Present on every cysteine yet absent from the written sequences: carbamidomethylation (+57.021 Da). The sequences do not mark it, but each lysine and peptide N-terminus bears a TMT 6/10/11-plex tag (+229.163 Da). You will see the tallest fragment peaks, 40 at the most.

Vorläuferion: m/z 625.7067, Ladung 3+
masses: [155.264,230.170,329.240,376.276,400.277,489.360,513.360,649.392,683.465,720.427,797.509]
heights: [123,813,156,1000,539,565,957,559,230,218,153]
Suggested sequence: VAIIGGGTSGLACIK (confident, 99%)
Formula: C77[13C]8H149N19[15N]2O23S | Theoretical neutral mass: 1874.1065 Da | Matched intensity: 98% | Cleavages seen: 9 of 14
Fragment ions:
intact tag	230.17
b1	329.24
y1	376.28
b2	400.28
y2	489.36
b3	513.36
y3	649.39
b5	683.47
y4	720.43
b7	797.51

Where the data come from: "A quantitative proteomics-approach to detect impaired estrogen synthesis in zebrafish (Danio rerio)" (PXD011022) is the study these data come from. Species of origin: Danio rerio. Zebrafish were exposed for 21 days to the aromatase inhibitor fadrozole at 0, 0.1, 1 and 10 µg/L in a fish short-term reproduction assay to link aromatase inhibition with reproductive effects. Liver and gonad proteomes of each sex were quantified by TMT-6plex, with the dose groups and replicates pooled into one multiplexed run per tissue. Experimental condition: material: liver; time: 21 days exposure. The peptides come from proteins digested with trypsin. Acquired on Q Exactive.